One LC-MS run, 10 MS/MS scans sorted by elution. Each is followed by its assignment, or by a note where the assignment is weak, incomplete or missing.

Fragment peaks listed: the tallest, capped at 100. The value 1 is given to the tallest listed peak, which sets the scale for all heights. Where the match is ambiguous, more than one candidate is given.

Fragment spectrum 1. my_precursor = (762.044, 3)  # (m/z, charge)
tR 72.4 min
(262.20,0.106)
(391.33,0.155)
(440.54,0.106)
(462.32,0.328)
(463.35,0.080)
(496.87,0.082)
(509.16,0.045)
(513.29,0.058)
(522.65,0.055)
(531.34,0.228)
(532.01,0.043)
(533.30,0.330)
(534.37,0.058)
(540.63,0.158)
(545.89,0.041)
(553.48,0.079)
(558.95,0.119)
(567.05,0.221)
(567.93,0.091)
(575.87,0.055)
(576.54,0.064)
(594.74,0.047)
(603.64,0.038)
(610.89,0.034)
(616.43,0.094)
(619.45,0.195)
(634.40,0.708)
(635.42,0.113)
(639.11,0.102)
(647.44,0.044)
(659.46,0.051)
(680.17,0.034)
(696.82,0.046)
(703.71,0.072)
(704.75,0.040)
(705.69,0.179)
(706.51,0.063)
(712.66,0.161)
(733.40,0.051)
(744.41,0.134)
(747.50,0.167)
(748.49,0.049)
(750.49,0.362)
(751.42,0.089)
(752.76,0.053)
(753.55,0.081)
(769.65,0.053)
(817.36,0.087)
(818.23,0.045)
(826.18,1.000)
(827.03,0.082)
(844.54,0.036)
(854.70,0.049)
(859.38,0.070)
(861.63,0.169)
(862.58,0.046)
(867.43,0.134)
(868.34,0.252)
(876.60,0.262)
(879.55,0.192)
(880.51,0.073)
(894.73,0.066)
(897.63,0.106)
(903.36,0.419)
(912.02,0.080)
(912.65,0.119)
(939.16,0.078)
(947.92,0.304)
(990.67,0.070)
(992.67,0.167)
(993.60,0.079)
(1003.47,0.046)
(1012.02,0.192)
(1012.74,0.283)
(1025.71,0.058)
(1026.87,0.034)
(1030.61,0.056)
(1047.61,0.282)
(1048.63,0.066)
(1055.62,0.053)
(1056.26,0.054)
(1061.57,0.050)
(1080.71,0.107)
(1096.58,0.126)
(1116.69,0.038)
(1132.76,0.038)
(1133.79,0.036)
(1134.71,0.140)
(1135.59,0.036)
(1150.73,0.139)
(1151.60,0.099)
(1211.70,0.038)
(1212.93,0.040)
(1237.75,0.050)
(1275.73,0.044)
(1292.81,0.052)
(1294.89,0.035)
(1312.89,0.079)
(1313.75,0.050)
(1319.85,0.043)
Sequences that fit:
* LEH[+57.0215]TINNLSASGENLTAAESR [0.30]
* [+57.0215]-LEHTINNLSASGENLTAAESR [0.20]
* LE[+57.0215]HTINNLSASGENLTAAESR [0.05]
Too few site-determining ions to place the modification firmly.
Peak annotations (first sequence):
mz,ion
262.20,y2
391.33,y3
462.32,y4
533.30,y5
634.40,y6
747.50,y7
861.63,y8
990.67,y9
1047.61,y10
1134.71,y11
603.64,y12(2+)
1292.81,y13
879.55,b7
440.54,b7(2+)
992.67,b8
496.87,b8(2+)
540.63,b9(2+)
1150.73,b10
575.87,b10(2+)
1237.75,b11
619.45,b11(2+)
1294.89,b12
712.66,b13(2+)
769.65,b14(2+)
826.18,b15(2+)
876.60,b16(2+)
912.02,b17(2+)
947.92,b18(2+)
1012.02,b19(2+)
1055.62,b20(2+)
616.43,y6-H2O
844.54,y8-NH3
1030.61,y10-NH3
558.95,y11-H2O(2+)
1275.73,y13-NH3
567.05,b10-H2O(2+)
639.11,b12-H2O(2+)
463.35,y4 M+1
534.37,y5 M+1
635.42,y6 M+1
880.51,b7 M+1
993.60,b8 M+1
1048.63,y10 M+1
1135.59,y11 M+1
1151.60,b10 M+1

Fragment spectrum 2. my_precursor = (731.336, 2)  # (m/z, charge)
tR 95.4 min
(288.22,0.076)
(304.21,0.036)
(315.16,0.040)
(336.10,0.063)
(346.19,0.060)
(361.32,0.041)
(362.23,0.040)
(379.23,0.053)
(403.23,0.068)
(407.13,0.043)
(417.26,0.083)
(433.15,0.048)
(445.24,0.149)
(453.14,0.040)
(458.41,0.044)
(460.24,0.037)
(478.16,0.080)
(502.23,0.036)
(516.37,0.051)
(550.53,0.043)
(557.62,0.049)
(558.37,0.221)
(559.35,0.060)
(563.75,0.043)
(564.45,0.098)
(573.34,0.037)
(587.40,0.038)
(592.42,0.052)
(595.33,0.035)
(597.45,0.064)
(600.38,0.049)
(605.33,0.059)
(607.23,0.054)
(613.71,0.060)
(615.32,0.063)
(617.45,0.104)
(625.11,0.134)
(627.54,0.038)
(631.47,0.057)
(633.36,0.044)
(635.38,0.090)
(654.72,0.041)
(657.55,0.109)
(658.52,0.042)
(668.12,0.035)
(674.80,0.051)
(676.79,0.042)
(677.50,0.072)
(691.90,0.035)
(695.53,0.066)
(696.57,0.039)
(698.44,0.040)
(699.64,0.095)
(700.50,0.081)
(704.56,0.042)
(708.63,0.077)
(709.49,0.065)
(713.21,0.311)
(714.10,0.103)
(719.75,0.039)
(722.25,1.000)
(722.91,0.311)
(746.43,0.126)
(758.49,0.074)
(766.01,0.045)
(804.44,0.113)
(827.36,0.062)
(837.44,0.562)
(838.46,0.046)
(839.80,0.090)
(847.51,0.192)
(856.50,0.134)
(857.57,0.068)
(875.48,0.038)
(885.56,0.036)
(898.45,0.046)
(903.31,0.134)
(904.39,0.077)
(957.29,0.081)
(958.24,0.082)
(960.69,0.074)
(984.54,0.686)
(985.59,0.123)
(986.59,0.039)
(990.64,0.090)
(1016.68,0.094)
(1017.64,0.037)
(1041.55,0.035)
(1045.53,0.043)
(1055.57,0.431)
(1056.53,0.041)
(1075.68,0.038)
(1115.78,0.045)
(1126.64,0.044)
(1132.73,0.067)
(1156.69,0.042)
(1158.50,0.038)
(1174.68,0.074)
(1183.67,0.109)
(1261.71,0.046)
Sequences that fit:
* YN[+0.9840]GAAFDSAFIER [0.98]
Peak annotations:
mz,ion
304.21,y2
417.26,y3
564.45,y4
635.38,y5
837.44,y7
984.54,y8
1055.57,y9
1126.64,y10
1183.67,y11
336.10,b3
407.13,b4
478.16,b5
827.36,b8
898.45,b9
1045.53,b10
1158.50,b11
617.45,y5-H2O
460.24,b5-H2O
607.23,b6-H2O
379.23,a4
838.46,y7 M+1
985.59,y8 M+1
1056.53,y9 M+1

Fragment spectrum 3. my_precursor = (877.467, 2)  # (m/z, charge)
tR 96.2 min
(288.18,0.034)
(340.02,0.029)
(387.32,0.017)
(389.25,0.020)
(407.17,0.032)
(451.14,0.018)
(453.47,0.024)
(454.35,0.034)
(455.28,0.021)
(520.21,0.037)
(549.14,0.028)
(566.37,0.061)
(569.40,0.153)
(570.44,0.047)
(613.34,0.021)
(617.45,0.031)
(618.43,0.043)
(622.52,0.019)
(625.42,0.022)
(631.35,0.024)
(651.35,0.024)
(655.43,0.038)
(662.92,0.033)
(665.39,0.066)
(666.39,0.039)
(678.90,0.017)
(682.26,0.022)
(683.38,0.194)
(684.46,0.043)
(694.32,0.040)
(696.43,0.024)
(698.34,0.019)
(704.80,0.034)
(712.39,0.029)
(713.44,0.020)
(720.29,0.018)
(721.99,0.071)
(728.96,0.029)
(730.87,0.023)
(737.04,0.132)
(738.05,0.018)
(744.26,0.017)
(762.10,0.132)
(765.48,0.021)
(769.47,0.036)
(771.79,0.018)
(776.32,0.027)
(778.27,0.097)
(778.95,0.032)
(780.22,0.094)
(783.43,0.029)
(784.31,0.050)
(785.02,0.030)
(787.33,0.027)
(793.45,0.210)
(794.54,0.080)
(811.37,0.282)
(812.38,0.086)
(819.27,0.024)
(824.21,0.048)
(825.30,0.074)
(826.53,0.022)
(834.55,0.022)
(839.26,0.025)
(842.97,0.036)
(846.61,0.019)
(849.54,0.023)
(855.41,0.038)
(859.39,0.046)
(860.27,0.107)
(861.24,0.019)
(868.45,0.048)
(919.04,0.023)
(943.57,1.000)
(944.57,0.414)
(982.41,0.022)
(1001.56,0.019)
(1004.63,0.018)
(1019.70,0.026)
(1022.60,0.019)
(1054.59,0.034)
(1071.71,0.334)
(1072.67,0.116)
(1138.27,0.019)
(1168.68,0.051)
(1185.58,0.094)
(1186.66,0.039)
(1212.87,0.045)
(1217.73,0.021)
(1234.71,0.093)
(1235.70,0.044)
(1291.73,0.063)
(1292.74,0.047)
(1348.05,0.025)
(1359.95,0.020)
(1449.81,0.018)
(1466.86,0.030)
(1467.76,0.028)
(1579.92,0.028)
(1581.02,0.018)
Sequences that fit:
* [+57.0215]-VSYLYQPYNPAILR [0.55]
Peak annotations:
mz,ion
288.18,y2
569.40,y5
943.57,y8
1071.71,y9
1234.71,y10
407.17,b3
520.21,b4
811.37,b6
1185.58,b9
1466.86,b12
454.35,y4-H2O
1217.73,y10-NH3
389.25,b3-H2O
793.45,b6-H2O
655.43,a5
783.43,a6
683.38,b5 or y6
868.45,p-H2O(2+)
570.44,y5 M+1
794.54,b6-H2O M+1
812.38,b6 M+1
944.57,y8 M+1
1072.67,y9 M+1
1186.66,b9 M+1
1235.70,y10 M+1
1467.76,b12 M+1

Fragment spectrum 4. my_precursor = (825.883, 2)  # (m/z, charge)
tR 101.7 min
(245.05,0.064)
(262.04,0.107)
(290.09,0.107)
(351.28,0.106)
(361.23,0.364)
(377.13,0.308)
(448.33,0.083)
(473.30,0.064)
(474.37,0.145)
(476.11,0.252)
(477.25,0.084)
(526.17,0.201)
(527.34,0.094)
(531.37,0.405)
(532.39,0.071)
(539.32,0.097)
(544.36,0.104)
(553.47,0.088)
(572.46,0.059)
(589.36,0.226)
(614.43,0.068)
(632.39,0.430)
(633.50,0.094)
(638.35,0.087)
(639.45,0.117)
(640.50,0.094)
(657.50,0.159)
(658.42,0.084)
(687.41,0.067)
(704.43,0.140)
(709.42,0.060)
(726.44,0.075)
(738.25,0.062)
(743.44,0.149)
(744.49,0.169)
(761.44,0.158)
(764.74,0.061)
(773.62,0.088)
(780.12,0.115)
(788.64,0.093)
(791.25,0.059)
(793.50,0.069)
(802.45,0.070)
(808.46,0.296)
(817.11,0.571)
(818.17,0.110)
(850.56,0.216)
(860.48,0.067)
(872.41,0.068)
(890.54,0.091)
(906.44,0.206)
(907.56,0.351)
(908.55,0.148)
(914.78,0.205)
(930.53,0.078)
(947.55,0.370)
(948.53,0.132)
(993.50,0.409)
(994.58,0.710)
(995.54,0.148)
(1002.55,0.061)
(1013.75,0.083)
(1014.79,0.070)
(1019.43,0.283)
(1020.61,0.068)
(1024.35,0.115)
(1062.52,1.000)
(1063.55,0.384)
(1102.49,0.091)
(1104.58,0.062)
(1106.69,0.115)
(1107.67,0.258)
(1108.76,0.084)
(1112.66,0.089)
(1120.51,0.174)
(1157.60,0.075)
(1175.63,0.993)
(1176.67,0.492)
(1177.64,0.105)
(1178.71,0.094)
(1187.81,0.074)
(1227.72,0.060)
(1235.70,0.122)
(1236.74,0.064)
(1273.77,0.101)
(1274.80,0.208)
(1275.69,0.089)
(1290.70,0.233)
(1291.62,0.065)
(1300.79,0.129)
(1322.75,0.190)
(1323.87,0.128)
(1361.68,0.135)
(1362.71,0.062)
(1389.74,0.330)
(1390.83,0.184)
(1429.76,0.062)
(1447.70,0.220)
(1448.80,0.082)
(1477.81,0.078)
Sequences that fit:
* NFDVLDE[+57.0215]ETGLADR [0.75]
Peak annotations:
mz,ion
290.09,y2
361.23,y3
474.37,y4
531.37,y5
632.39,y6
761.44,y7
947.55,y8
1062.52,y9
1175.63,y10
1274.80,y11
1389.74,y12
262.04,b2
377.13,b3
589.36,b5
704.43,b6
890.54,b7
1019.43,b8
1120.51,b9
1290.70,b11
1361.68,b12
614.43,y6-H2O
743.44,y7-H2O
930.53,y8-NH3
1157.60,y10-H2O
245.05,b2-NH3
572.46,b5-NH3
687.41,b6-NH3
872.41,b7-H2O
1002.55,b8-NH3
1102.49,b9-H2O
448.33,a4
817.11,p-H2O(2+)
532.39,y5 M+1
633.50,y6 M+1
948.53,y8 M+1
1020.61,b8 M+1
1063.55,y9 M+1
1176.67,y10 M+1
1275.69,y11 M+1
1291.62,b11 M+1
1362.71,b12 M+1
1390.83,y12 M+1

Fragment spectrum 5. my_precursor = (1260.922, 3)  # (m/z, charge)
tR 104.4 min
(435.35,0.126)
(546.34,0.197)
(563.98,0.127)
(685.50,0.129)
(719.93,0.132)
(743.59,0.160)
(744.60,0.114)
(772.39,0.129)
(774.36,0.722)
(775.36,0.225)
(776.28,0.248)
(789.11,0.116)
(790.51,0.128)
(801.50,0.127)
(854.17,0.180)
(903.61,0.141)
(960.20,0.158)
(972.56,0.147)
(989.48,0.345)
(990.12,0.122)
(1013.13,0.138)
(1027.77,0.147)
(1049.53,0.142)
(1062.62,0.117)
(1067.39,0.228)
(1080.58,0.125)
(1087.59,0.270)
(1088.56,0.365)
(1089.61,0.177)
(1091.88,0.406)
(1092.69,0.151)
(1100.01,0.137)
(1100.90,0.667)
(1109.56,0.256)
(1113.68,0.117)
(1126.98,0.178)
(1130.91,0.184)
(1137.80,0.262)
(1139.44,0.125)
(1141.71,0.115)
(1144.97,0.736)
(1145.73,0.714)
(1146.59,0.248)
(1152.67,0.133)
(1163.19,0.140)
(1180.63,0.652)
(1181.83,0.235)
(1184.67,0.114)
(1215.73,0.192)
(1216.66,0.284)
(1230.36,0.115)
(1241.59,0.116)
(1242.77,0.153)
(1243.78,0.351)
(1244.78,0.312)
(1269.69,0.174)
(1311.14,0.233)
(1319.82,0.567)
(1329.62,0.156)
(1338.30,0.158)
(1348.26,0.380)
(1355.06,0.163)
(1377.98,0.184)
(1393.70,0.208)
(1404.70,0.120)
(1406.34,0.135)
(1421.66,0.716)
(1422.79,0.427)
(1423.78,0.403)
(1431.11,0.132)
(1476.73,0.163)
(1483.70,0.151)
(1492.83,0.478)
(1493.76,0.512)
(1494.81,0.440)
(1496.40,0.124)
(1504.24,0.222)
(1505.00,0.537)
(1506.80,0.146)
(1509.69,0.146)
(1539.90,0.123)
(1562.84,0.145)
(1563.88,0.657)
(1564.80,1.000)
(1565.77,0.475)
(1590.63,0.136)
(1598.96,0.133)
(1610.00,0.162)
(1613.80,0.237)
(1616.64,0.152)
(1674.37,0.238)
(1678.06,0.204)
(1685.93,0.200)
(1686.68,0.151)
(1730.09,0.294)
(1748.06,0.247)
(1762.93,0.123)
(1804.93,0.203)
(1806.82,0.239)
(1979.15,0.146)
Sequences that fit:
* AMTNLASHSTSN[+0.9840]PTSIAQYGAIAAYNGPSEPLEEMR [0.25]
* AMTNLASHSTSNPTSIAQ[+0.9840]YGAIAAYNGPSEPLEEMR [0.20]
* AMTN[+0.9840]LASHSTSNPTSIAQYGAIAAYNGPSEPLEEMR [0.20]
* AMTNLASHSTSNPTSIAQYGAIAAYN[+0.9840]GPSEPLEEMR [0.15]
Too few site-determining ions to place the modification firmly.
Peak annotations (first sequence):
mz,ion
435.35,y3
774.36,y6
903.61,y7
1087.59,y9
1421.66,y12
1492.83,y13
1563.88,y14
1748.06,y16
1804.93,y17
1590.63,y30(2+)
1216.66,b12
1685.93,b17
1109.56,b22(2+)
1144.97,b23(2+)
1180.63,b24(2+)
1504.24,b30(2+)
546.34,y4-H2O
972.56,y8-H2O
1404.70,y12-NH3
775.36,y6 M+1
1422.79,y12 M+1
1493.76,y13 M+1

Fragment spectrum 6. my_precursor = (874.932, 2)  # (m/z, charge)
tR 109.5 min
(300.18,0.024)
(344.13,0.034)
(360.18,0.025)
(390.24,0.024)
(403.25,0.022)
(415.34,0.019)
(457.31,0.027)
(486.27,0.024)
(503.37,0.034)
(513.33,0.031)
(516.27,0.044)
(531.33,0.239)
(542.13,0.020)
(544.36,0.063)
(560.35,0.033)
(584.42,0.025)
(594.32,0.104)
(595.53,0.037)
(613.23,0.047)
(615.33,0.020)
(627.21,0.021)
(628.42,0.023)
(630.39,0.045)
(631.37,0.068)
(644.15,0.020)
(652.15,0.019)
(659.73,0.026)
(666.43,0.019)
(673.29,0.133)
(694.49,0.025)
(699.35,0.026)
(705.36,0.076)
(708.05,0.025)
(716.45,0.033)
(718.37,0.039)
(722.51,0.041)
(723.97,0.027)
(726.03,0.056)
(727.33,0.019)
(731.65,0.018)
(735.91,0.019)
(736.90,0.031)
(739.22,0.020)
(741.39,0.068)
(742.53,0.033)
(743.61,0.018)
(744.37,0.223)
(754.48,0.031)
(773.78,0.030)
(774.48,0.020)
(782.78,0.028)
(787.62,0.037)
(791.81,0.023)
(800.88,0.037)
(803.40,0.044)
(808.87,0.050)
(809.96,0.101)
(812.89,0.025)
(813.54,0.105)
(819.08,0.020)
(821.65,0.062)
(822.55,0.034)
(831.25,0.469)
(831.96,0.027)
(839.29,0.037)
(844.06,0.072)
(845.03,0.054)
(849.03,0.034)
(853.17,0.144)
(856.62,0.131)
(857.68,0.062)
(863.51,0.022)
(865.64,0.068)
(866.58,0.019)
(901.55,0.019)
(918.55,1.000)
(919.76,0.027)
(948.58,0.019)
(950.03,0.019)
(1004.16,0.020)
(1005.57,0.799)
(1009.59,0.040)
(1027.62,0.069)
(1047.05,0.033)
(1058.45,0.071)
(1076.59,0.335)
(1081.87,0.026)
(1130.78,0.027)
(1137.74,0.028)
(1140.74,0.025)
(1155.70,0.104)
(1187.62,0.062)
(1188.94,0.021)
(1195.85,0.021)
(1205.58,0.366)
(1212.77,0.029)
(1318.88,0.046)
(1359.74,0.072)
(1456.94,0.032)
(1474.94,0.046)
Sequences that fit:
* ALDMLEASPVQGFD[+57.0215]AK [0.45]
* ALDMLEASPVQGFDAK[+57.0215] [0.25]
Too few site-determining ions to place the modification firmly.
Peak annotations (first sequence):
mz,ion
390.24,y3
594.32,y5
722.51,y6
918.55,y8
1005.57,y9
1076.59,y10
1205.58,y11
300.18,b3
544.36,b5
673.29,b6
744.37,b7
1027.62,b10
1155.70,b11
1212.77,b12
1359.74,b13
705.36,y6-NH3
901.55,y8-NH3
1187.62,y11-H2O
813.54,b8-H2O
1009.59,b10-H2O
403.25,a4
516.27,a5

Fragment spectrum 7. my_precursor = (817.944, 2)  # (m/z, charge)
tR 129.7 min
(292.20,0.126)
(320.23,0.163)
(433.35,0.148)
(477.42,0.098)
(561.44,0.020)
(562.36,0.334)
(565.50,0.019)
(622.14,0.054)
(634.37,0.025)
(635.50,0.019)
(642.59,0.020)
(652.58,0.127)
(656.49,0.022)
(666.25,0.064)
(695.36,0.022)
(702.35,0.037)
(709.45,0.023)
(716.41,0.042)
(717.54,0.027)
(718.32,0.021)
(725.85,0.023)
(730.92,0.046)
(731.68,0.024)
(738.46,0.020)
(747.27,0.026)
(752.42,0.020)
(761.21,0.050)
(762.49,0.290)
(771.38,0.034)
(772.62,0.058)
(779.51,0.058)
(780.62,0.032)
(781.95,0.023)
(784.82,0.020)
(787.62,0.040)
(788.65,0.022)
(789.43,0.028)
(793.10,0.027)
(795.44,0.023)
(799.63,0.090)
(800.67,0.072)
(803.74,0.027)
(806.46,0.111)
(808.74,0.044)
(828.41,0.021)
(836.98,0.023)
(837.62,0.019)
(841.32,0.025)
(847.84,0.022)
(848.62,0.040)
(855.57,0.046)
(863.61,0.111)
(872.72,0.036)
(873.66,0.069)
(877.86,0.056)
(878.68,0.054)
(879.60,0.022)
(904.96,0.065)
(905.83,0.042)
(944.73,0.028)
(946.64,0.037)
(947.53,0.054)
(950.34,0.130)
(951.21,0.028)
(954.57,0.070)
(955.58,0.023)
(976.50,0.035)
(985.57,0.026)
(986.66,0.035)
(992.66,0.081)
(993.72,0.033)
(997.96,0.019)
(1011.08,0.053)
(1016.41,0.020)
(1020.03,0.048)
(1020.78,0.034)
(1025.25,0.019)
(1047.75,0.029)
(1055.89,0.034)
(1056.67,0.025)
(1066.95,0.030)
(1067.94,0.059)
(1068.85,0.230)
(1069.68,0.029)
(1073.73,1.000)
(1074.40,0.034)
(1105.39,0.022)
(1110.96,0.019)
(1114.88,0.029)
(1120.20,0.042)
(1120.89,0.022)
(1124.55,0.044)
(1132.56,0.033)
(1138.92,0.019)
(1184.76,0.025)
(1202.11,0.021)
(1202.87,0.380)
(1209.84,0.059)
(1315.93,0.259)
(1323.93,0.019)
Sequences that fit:
* [+57.0215]-VYIEPLTPEFLTR [0.70]
Peak annotations:
mz,ion
762.49,y6
863.61,y7
1073.73,y9
1202.87,y10
1315.93,y11
320.23,b2
433.35,b3
562.36,b4
772.62,b6
873.66,b7
1184.76,y10-H2O
855.57,b7-H2O
292.20,a2

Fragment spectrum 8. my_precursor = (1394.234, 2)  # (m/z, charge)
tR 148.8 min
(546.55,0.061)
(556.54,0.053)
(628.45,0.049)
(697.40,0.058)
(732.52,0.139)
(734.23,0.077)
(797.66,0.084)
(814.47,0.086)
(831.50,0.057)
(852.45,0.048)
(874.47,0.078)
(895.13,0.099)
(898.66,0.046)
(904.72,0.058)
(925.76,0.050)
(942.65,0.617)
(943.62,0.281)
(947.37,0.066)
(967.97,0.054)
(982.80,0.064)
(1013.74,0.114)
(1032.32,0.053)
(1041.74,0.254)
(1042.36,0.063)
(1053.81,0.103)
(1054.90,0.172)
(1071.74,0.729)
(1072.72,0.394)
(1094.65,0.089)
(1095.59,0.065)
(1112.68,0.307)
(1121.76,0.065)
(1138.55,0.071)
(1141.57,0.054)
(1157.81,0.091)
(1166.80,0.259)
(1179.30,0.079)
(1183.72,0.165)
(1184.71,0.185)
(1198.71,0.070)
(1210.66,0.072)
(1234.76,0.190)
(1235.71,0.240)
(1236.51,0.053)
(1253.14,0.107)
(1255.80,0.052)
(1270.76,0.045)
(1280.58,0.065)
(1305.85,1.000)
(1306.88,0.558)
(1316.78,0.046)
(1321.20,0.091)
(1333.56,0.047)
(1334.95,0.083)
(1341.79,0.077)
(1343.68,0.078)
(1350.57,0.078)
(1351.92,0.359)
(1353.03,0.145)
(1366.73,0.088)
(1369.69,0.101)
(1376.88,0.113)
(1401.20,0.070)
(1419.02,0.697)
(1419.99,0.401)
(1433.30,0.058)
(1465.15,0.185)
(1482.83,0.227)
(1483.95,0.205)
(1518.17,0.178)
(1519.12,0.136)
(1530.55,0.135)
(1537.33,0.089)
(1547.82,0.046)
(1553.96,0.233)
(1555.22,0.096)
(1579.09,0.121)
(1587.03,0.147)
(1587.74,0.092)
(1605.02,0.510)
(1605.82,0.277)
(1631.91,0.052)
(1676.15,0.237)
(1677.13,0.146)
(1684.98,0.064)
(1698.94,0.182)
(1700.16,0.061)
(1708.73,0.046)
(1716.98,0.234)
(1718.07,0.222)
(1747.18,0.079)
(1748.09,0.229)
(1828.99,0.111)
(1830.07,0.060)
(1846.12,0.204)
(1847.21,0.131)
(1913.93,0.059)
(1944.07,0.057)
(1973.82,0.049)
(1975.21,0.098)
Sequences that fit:
* [+57.0215]-GLAGLSEEQVAASVIAYEPIWAIGTGK [0.50]
* GLAGLSEE[+57.0215]QVAASVIAYEPIWAIGTGK [0.05]
Too few site-determining ions to place the modification firmly.
Peak annotations (first sequence):
mz,ion
546.55,y6
732.52,y7
942.65,y9
1071.74,y10
1234.76,y11
1305.85,y12
1419.02,y13
1605.02,y15
1676.15,y16
1747.18,y17
1846.12,y18
556.54,b6
814.47,b8
1041.74,b10
1112.68,b11
1183.72,b12
1270.76,b13
1482.83,b15
1553.96,b16
1716.98,b17
1053.81,y10-H2O
1587.03,y15-H2O
1094.65,b11-H2O
1166.80,b12-NH3
1351.92,b14-H2O
1698.94,b17-H2O
1013.74,a10
1341.79,a14
943.62,y9 M+1
1072.72,y10 M+1
1306.88,y12 M+1
1353.03,b14-H2O M+1
1419.99,y13 M+1
1483.95,b15 M+1
1605.82,y15 M+1
1677.13,y16 M+1
1718.07,b17 M+1
1847.21,y18 M+1

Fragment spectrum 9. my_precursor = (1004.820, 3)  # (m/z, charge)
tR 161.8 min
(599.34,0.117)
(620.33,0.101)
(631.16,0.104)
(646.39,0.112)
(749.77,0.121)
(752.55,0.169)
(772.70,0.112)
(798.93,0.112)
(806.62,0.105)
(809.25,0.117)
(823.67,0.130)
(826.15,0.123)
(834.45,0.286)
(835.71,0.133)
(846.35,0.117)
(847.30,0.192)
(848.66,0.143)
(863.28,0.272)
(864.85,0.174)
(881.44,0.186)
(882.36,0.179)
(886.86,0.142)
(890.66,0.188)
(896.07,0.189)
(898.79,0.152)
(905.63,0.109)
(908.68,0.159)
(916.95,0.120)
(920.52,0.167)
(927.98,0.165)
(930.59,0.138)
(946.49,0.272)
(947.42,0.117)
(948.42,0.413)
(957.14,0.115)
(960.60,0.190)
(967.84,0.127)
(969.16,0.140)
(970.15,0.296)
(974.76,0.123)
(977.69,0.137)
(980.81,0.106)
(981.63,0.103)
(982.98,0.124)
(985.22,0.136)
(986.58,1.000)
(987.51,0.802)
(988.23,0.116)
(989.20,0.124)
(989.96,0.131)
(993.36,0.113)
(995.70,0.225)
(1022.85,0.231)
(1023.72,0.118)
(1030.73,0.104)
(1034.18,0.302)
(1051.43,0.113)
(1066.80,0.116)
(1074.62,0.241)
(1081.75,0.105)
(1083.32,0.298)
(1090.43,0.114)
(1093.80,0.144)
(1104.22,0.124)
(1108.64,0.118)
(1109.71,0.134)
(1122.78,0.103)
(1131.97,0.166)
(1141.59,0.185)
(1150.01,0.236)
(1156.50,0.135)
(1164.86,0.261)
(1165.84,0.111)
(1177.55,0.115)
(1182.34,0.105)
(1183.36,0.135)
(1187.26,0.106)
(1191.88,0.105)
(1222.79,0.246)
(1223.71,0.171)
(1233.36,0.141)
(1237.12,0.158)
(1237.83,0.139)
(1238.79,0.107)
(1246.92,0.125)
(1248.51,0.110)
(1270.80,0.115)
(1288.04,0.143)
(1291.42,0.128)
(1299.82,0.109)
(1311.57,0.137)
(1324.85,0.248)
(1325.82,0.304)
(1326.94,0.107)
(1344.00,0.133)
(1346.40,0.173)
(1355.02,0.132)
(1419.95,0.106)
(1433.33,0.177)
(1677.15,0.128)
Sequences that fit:
* SDTDTEVVVQVIEQFVN[+0.9840]GGLETEEAFR [0.40]
* SDTDTEVVVQVIEQ[+0.9840]FVNGGLETEEAFR [0.20]
* SDTDTEVVVQ[+0.9840]VIEQFVNGGLETEEAFR [0.15]
* SDTDTEVVVQVIEQFVNGGLETEEAFR at M+1 [0.15]
Peak annotations (first sequence):
mz,ion
752.55,y6
881.44,y7
1051.43,y9
1108.64,y10
920.52,y16(2+)
970.15,y17(2+)
1034.18,y18(2+)
847.30,b8
946.49,b9
1074.62,b10
772.70,b14(2+)
1066.80,b20(2+)
1419.95,b26(2+)
1346.40,b25(2+) or y24-H2O(2+)
947.42,b9 M+1

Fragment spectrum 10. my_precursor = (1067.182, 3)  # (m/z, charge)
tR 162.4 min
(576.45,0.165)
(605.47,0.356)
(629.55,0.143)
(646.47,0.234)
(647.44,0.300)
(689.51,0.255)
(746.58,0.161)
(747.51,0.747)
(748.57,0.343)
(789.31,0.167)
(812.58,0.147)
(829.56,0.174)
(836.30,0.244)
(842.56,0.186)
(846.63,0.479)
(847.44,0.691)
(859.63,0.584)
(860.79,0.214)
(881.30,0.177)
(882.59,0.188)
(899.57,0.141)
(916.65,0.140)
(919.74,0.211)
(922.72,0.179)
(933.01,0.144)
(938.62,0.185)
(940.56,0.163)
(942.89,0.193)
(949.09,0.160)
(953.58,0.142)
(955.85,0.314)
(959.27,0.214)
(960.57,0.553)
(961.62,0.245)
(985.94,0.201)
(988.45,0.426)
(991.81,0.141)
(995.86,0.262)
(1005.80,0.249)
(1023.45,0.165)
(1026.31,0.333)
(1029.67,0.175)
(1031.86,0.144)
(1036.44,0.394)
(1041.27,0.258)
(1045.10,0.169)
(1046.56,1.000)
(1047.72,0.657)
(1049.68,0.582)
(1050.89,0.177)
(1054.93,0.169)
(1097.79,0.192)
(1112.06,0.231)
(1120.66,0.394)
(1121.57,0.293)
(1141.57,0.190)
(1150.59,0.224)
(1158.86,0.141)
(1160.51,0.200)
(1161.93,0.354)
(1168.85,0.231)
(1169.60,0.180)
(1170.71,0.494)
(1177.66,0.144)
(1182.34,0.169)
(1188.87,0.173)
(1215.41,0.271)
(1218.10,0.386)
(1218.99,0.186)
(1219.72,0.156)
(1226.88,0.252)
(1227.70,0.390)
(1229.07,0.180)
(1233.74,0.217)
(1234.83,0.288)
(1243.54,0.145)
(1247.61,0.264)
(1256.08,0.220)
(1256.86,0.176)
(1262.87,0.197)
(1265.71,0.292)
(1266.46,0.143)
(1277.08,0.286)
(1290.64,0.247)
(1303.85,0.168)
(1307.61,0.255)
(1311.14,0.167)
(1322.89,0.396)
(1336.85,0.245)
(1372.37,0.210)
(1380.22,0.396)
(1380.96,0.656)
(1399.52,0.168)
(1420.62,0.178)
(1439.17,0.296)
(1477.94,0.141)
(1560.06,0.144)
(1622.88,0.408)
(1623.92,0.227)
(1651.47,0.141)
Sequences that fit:
* FLEADIGITGC[+57.0215]NFAIADTGSVSLVTNEGN[+0.9840]GR [0.55]
* FLEADIGITGC[+57.0215]NFAIADTGSVSLVTN[+0.9840]EGNGR [0.15]
Too few site-determining ions to place the modification firmly.
Peak annotations (first sequence):
mz,ion
647.44,y6
847.44,y8
1233.74,y12
1290.64,y13
1227.70,y24(2+)
576.45,b5
689.51,b6
746.58,b7
859.63,b8
1177.66,b11
1622.88,b15
955.85,b18(2+)
1226.88,b24(2+)
829.56,y8-H2O
1029.67,y10-H2O
960.57,y9 or b9
1120.66,y22(2+) or b22(2+)
860.79,b8 M+1
1623.92,b15 M+1

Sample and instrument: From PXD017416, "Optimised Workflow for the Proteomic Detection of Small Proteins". Taxonomy: Bacillus subtilis subsp. subtilis str. 168. Conditions of this sample: strain: 168 trp+; material: cells; extract: trypsin digest; method: LTQ Orbitrap Elite, CID. The sample was digested using trypsin. Tandem mass spectra were obtained by CID. Fragment tolerance: 0.5 m/z.